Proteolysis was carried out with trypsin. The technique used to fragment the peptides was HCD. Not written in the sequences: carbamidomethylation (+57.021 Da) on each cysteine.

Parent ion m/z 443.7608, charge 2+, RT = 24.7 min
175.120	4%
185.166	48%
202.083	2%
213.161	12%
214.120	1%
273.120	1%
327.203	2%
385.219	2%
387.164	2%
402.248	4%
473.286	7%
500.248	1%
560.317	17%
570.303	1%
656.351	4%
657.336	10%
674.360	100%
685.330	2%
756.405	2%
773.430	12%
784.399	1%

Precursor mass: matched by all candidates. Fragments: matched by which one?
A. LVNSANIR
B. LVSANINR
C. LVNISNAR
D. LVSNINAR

Candidate A.

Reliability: confident
Peak identities:
| m/z | ion |
|---|---|
| 175.12 | y1 |
| 402.25 | y3 |
| 473.29 | y4 |
| 560.32 | y5 |
| 674.36 | y6 |
| 773.43 | y7 |
| 213.16 | b2 |
| 327.20 | b3 |
| 385.22 | y3-NH3 |
| 656.35 | y6-H2O |
| 657.34 | y6-NH3 |
| 756.41 | y7-NH3 |
| 185.17 | a2 |
| 202.08 | NS internal |
| 214.12 | VN internal |
| 273.12 | NSA internal |
| 387.16 | NSAN internal |